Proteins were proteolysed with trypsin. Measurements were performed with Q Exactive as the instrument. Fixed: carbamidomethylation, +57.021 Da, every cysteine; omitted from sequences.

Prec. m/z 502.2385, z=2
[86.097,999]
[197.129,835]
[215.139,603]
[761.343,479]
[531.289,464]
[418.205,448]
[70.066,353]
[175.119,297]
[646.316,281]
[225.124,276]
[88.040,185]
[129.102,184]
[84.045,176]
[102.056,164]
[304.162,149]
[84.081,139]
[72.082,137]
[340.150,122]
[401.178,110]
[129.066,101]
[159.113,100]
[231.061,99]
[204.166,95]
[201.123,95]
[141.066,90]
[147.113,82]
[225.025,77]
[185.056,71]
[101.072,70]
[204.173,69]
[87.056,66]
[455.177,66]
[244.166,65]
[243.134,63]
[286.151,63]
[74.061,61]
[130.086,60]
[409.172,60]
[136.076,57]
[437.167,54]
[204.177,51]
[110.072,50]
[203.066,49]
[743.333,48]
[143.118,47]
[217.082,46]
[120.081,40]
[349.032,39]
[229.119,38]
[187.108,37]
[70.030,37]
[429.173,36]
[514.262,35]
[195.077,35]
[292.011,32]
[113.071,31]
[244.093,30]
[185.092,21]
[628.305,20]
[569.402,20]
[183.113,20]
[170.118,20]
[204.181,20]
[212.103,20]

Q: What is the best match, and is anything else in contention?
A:
- ELDDLNER | 0.99

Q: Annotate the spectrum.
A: 86.097 (imm. L/I), 215.139 (a2), 761.343 (y6), 531.289 (y4), 418.205 (y3), 175.119 (y1), 646.316 (y5), 225.124 (b2-H2O), 88.040 (imm. D), 84.045 (imm. E-H2O), 102.056 (a1), 304.162 (y2), 340.150 (b3-H2O), 401.178 (y3-NH3), 231.061 (int DD), 201.123 (int LD-CO), 87.056 (imm. N), 455.177 (b4-H2O), 243.134 (b2), 286.151 (y2-H2O), 203.066 (int DD-CO), 743.333 (y6-H2O), 229.119 (int LD), 514.262 (y4-NH3), 244.093 (int NE), 628.305 (y5-H2O)

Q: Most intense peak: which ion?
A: At m/z 86.097 the ion is imm. L/I, which denotes the immonium ion of leucine or isoleucine.

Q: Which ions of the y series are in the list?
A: y1, y2, y3, y4, y5 and y6.

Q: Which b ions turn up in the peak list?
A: b2.